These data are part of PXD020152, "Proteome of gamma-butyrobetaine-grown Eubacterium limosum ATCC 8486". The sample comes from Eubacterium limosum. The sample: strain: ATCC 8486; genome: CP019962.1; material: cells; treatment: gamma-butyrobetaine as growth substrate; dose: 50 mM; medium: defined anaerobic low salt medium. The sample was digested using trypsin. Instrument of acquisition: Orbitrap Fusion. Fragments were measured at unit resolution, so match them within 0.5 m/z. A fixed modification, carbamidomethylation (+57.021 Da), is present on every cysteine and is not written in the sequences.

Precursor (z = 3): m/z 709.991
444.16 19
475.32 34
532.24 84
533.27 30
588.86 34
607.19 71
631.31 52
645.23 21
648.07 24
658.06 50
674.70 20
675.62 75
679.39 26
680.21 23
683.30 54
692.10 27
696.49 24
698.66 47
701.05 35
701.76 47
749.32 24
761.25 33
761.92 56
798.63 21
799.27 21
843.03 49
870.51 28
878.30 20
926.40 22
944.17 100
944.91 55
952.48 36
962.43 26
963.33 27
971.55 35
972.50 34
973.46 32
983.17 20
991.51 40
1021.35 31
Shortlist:
1) GEWAYTMIDVDSEVGDNVK [0.99]
Mods: none | Formula: C92H138N22O34S | Calculated mass: 2126.9467 Da | Bond coverage: 11 of 18 | Measured neutral mass: 2126.951 Da | Residues the ladder does not order: G1-E2, T6-M7, D9-V10, D11-E13, D16-V18
Annotated peaks: 444.16 b4, 475.32 y4, 532.24 y5, 533.27 y5 M+1, 588.86 y11++, 607.19 b5, 631.31 y6, 645.23 y12++, 749.32 b13++, 761.25 y14++, 799.27 b14++, 843.03 y15++, 878.30 y16++, 952.48 b8, 962.43 y9, 971.55 y17++, 991.51 b18++